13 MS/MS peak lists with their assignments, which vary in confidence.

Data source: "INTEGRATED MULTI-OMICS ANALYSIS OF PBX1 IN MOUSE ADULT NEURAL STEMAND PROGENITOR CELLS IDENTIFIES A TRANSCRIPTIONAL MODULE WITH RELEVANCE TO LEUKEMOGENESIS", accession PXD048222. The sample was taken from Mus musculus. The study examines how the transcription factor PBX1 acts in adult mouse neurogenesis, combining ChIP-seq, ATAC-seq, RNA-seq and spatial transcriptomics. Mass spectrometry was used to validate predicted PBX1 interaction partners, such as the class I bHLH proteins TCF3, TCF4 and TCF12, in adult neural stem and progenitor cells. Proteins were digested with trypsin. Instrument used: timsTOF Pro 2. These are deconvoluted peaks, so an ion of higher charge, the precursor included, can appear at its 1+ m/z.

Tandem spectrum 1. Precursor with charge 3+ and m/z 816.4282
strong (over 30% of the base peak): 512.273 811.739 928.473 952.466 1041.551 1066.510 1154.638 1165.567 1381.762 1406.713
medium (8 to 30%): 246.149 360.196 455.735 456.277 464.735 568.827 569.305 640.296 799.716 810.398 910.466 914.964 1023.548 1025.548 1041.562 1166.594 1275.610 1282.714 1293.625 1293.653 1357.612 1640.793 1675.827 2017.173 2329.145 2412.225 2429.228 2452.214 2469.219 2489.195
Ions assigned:
m/z 360.196: y3 +NAR
m/z 952.466: y7
m/z 1066.510: y8 +N
m/z 1165.567: y9 +V
m/z 1293.625: y10 +Q
m/z 1406.713: y11 +L
m/z 928.473: b9
m/z 1041.562: b10 +I
m/z 1154.638: b11 +L
m/z 1282.714: b12 +Q
m/z 1381.762: b13 +V
m/z 640.296: b6-NH3
m/z 810.398: b8-NH3
m/z 910.466: b9-H2O
m/z 1023.548: b10-H2O
m/z 456.277: int. TILQ
Possible sequences:
#1 QLAQDTGLTILQVNNW[+31.9898]FINAR [outside chance]
Neutral mass: 2446.263 Da

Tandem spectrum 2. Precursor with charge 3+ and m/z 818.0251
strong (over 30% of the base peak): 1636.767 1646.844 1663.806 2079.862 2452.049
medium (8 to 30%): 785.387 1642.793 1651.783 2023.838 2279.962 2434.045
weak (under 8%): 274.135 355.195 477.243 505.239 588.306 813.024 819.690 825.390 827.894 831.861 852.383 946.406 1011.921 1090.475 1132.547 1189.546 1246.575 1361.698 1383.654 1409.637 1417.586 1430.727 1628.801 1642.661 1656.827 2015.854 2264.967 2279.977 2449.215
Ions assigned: none made
Possible sequences: not identified
Neutral mass: 2451.053 Da

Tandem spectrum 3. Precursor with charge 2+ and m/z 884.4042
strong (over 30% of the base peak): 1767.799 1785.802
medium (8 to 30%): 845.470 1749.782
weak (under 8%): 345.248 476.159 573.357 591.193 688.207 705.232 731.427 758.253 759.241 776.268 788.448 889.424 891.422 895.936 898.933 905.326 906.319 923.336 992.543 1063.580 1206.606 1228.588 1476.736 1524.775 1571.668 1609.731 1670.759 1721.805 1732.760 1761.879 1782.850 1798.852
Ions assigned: none made
Possible sequences: no confident match
Neutral mass: 1766.794 Da

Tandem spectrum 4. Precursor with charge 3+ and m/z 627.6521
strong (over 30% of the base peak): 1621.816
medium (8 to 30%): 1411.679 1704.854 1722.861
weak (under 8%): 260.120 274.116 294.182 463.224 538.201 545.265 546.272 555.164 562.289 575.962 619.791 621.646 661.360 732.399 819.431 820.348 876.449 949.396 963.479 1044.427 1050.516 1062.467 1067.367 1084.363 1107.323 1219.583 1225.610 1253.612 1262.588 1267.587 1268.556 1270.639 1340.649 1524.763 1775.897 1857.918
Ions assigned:
m/z 661.360: y6
m/z 819.431: y16++
m/z 876.449: y17++ +N
m/z 1219.583: b12
m/z 621.646: precursor-NH3+++
Possible sequences:
#1 QNSTTTGVSVIMNTALDK at M+1 [uncertain]
#2 LGVRC[+57.0215]VYDNAAVASWAK at M+1 [outside chance]
Another sequence also explains some of the peaks.
Neutral mass: 1879.934 Da (M+1 peak)

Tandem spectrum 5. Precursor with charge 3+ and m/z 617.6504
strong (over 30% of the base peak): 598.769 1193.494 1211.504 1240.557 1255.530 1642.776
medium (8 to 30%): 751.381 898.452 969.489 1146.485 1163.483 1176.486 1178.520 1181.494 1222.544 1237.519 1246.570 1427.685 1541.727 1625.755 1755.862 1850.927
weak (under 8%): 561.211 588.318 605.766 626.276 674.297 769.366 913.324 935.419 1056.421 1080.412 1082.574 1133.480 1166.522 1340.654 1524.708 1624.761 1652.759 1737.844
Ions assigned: none made
Possible sequences: unknown
Neutral mass: 1849.929 Da

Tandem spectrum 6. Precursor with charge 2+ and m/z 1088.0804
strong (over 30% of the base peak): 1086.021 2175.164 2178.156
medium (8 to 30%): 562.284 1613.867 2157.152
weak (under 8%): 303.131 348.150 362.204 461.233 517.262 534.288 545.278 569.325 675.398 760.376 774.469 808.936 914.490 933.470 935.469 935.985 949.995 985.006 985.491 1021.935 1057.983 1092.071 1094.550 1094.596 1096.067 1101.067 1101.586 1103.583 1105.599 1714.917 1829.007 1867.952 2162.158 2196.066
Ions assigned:
m/z 675.398: y7
m/z 774.469: y8 +V
m/z 1613.867: y17
m/z 1714.917: y18 +T
m/z 914.490: y19++ +L
m/z 348.150: b3 +AFE
m/z 461.233: b4 +L
m/z 562.284: b5 +T
m/z 760.376: b7 +PT
m/z 534.288: a5
Possible sequences:
#1 AFELTPTPSSVEAAVGGTVTIK [uncertain]
Neutral mass: 2174.146 Da

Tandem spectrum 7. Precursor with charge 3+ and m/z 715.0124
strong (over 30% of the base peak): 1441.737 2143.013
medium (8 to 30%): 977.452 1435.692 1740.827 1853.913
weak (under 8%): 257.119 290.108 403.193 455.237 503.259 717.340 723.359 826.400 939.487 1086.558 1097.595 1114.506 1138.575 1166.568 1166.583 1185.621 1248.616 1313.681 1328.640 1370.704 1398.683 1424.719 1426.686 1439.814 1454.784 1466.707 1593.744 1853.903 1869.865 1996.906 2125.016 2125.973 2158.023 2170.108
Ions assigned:
m/z 717.340: y6
m/z 977.452: y8 +PY
m/z 1114.506: y9 +H
m/z 1328.640: y11 +LT
m/z 1593.744: y13 +QH
m/z 1740.827: y14 +F
m/z 1853.913: y15 +L
m/z 290.108: b2 +AW[+31.9898]
m/z 403.193: b3 +L
m/z 1166.568: b9
m/z 1426.686: b11 +PY
m/z 1996.906: b16
m/z 1138.575: a9
m/z 1398.683: a11
m/z 2143.013: precursor
Possible sequences:
#1 AW[+31.9898]LFQHLTHPYPSEEQK [probable]
Calculated monoisotopic mass: 2142.0171 Da
Neutral mass: 2142.015 Da
Residues whose order the peaks leave open: A1-W2, Q5-H6, L7-T8, P10-Y11, P12-Q16

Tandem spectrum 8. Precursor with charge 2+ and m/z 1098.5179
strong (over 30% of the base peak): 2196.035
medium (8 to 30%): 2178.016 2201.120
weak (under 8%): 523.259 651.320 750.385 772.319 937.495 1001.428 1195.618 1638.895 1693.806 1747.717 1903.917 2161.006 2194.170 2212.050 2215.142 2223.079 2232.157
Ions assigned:
m/z 523.259: y4
m/z 651.320: y5 +Q
m/z 750.385: y6 +V
m/z 1195.618: y11
m/z 1903.917: y17
m/z 772.319: b6
m/z 1001.428: b8 +TQ
m/z 2196.035: precursor
Possible sequences:
#1 EYTC[+47.9847]KVTQGTTSVVQSFNR [outside chance]
Neutral mass: 2195.021 Da

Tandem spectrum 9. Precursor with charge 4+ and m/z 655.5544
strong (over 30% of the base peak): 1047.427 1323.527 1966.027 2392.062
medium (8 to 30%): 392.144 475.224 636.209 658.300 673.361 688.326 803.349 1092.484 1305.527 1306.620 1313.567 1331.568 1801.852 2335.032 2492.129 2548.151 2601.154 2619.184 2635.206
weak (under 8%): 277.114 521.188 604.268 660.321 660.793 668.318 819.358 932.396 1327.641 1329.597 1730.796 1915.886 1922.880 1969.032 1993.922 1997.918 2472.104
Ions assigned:
m/z 475.224: y5
m/z 604.268: y6 +E
m/z 819.358: y9 +GGT
m/z 1922.880: y20
m/z 2335.032: y24
m/z 2392.062: y25 +G
m/z 2548.151: y27 +GV
m/z 1997.918: b22-H2O
m/z 1092.484: b24-H2O++
m/z 2619.184: precursor
Possible sequences:
#1 AGVGM[+15.9949]AGHPGLSQHLQDGAGGTEGEGGR [favoured]
#2 AGVGMAGHP[+15.9949]GLSQHLQDGAGGTEGEGGR [outside chance]
The site of the modification is ambiguous.
Neutral mass: 2618.188 Da

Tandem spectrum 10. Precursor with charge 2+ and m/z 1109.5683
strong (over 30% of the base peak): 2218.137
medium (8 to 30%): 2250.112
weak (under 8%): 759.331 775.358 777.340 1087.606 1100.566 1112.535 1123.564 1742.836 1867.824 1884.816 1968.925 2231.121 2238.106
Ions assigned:
m/z 1087.606: y11
m/z 777.340: b7
m/z 759.331: b7-H2O
m/z 1100.566: precursor-H2O++
m/z 2218.137: precursor
Possible sequences:
#1 DVVM[+15.9949]SQTPASVSEPVGGTVTIK [uncertain]
Neutral mass: 2217.122 Da

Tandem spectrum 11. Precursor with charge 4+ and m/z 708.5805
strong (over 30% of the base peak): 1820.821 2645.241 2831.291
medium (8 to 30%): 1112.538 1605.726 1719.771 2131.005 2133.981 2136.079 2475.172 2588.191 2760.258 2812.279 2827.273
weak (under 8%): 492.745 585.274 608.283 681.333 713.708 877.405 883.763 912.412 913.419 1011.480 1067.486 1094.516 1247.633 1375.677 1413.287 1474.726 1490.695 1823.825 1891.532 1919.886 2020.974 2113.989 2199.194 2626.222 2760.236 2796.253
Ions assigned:
m/z 1375.677: y11
m/z 1490.695: y12 +D
m/z 1605.726: y13 +D
m/z 1719.771: y14 +N
m/z 1820.821: y15 +T
m/z 1919.886: y16 +V
m/z 2588.191: y22
m/z 2645.241: y23 +G
m/z 2760.258: y24 +N[+0.9840]
m/z 585.274: b6
m/z 912.412: b9 +PET
m/z 1011.480: b10 +V
m/z 1112.538: b11 +T
m/z 1094.516: b11-H2O
m/z 2831.291: precursor
Possible sequences:
#1 AN[+0.9840]GNARPETVTNDDEEALDEETKRR [favoured]
#2 ANGN[+0.9840]ARPETVTNDDEEALDEETKRR [outside chance]
The site of the modification is ambiguous.
Neutral mass: 2830.293 Da

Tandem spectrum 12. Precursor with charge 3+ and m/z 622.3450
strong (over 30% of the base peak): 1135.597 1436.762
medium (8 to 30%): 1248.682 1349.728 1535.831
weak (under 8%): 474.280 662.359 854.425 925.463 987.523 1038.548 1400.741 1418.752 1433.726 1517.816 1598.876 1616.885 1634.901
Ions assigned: none made
Possible sequences: no confident match
Neutral mass: 1864.013 Da

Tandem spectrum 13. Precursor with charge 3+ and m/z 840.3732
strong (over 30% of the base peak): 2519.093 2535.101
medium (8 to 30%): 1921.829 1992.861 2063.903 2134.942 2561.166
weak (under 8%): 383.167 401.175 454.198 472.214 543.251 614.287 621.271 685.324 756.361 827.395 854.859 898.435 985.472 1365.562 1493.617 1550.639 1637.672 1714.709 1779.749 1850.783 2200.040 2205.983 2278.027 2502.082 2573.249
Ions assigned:
m/z 621.271: y5
m/z 854.859: y15++
m/z 1714.709: b16
m/z 2519.093: precursor
Possible sequences:
#1 AN[+0.9840]GNARPETVTNDDEEALDEETK [uncertain]
#2 ANGN[+0.9840]ARPETVTNDDEEALDEETK [outside chance]
The site of the modification is ambiguous.
Neutral mass: 2518.098 Da